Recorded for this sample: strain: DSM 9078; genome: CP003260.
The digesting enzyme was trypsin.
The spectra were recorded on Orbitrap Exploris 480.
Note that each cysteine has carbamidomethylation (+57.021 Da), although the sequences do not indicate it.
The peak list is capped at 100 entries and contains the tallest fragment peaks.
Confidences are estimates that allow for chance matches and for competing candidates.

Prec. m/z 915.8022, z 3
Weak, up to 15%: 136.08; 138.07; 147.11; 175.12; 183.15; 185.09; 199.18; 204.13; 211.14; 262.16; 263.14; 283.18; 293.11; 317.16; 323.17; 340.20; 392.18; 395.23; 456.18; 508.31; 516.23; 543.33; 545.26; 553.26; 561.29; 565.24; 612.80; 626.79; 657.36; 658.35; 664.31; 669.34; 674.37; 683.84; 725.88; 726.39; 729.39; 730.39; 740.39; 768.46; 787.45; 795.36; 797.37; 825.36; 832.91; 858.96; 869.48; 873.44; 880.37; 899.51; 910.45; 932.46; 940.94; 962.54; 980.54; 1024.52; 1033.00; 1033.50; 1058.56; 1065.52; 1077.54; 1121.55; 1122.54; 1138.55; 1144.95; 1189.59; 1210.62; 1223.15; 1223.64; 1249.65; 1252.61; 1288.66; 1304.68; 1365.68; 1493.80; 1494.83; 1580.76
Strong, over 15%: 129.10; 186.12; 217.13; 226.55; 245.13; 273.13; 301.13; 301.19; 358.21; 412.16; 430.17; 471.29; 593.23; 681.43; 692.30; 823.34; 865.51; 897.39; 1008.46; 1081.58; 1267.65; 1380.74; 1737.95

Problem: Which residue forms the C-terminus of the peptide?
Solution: Lysine, written K.

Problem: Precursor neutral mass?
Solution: With 1.00728 as the proton mass, (m/z − 1.00728) × 3 = 2744.385 Da.

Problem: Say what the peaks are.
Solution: 147.11 is y(1), 204.13 is y(2), 301.19 is y(3), 358.21 is y(4), 471.29 is y(5), 681.43 is y(7), 768.46 is y(8), 865.51 is y(9), 980.54 is y(10), 1081.58 is y(11), 1210.62 is y(12), 1267.65 is y(13), 1380.74 is y(14), 1493.80 is y(15), 1737.95 is y(17), 869.48 is y(17)²⁺, 1223.15 is y(23)²⁺, 1304.68 is y(24)²⁺, 301.13 is b(2), 430.17 is b(3), 593.23 is b(4), 692.30 is b(5), 823.34 is b(6), 880.37 is b(7), 1008.46 is b(8), 553.26 is b(9)²⁺, 626.79 is b(10)²⁺, 1365.68 is b(11), 832.91 is b(14)²⁺, 940.94 is b(16)²⁺, 1033.00 is b(18)²⁺, 129.10 is y(1)-H2O, 186.12 is y(2)-H2O, 283.18 is y(3)-H2O, 340.20 is y(4)-H2O, 962.54 is y(10)-H2O, 1249.65 is y(13)-H2O, 412.16 is b(3)-H2O, 273.13 is a(2), 565.24 is a(4), 664.31 is a(5), 183.15 is int. PI-CO, 185.09 is int. PS, 211.14 is int. PI, 217.13 is int. PF-CO, 245.13 is int. PF, 263.14 is int. YV, 293.11 is int. YE, 317.16 is int. MGK, 392.18 is int. EYV, 395.23 is int. PSPI, 456.18 is int. YEY, 508.31 is int. PSPII, 657.36 is int. PFILGE, 136.08 is Imm-Y, 1033.50 is b(18)²⁺ iso1

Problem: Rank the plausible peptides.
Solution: HYEYVMGKPFILGETDPSPIIGPGK (high, 99%)

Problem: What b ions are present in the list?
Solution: b2, b3, b4, b5, b6, b7, b8, b9, b10, b11, b14, b16 and b18.